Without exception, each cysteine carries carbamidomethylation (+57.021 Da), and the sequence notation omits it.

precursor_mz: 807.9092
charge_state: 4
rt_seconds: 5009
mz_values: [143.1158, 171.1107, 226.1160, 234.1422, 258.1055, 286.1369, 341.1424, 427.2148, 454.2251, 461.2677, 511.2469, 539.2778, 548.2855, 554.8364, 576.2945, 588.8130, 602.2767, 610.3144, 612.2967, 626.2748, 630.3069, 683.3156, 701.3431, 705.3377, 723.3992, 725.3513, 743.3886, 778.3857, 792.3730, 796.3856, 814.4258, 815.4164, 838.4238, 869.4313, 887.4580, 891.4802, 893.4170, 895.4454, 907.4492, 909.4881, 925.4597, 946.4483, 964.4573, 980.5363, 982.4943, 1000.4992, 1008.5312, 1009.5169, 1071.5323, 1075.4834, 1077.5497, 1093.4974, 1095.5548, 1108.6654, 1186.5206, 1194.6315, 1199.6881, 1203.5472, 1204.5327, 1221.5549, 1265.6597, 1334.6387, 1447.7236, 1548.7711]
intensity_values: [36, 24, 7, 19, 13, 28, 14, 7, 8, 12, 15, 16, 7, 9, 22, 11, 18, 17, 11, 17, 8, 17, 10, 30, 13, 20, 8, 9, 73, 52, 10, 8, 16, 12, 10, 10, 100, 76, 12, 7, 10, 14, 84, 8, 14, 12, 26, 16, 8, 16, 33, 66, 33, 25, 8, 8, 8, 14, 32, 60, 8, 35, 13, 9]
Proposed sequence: GIDPQDGLVLSVAGQTETLIQEATSEDNLSK
Certainty: almost certain
Next best: -
Modifications: none; Calculated mass: 3227.6045 Da; Precursor mass error: +1.0 ppm; Explained intensity: 76%; Cleavages seen: 22 of 30; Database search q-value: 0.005; Measured neutral mass: 3227.608 Da; Stretches of unproven order: G1-I2, P4-Q5, G7-L8, G14-E17, N28-L29, S30-K31
Fragment ions: 234.1422 = y2+ | 461.2677 = y4+ | 576.2945 = y5+ | 705.3377 = y6+ | 792.3730 = y7+ | 893.4170 = y8+ | 964.4573 = y9+ | 1093.4974 = y10+ | 1221.5549 = y11+ | 1334.6387 = y12+ | 1447.7236 = y13+ | 1548.7711 = y14+ | 171.1107 = b2+ | 286.1369 = b3+ | 511.2469 = b5+ | 626.2748 = b6+ | 796.3856 = b8+ | 895.4454 = b9+ | 1008.5312 = b10+ | 1095.5548 = b11+ | 1194.6315 = b12+ | 1265.6597 = b13+ | 946.4483 = y9-H2O+ | 1075.4834 = y10-H2O+ | 1203.5472 = y11-H2O+ | 1204.5327 = y11-NH3+ | 602.2767 = y11-H2O++ | 1077.5497 = b11-H2O+ | 143.1158 = a2+ | 980.5363 = a10+ | 226.1160 = internal PQ | 258.1055 = internal QE | 341.1424 = internal DPQ | 454.2251 = internal IDPQ | 610.3144 = internal PQDGLV

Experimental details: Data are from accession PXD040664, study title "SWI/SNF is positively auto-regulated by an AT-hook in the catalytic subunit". The specimen is from Saccharomyces cerevisiae. The study examines how the AT-hook in the catalytic subunit Snf2 regulates yeast SWI/SNF chromatin remodeling activity. Here, purified yeast SWI/SNF bound to nucleosomes was chemically crosslinked and analysed by crosslinking mass spectrometry to map contacts of the AT-hook with the SnAC and ATPase domains and with histones. Experimental condition: material: purified SWI/SNF complex bound to nucleosomes; treatment: BS3 crosslinking; dose: 115 uM BS3; time: 2 h crosslinking. The protease used was trypsin. For these measurements the instrument was LTQ Orbitrap Elite and fragmentation was done by HCD.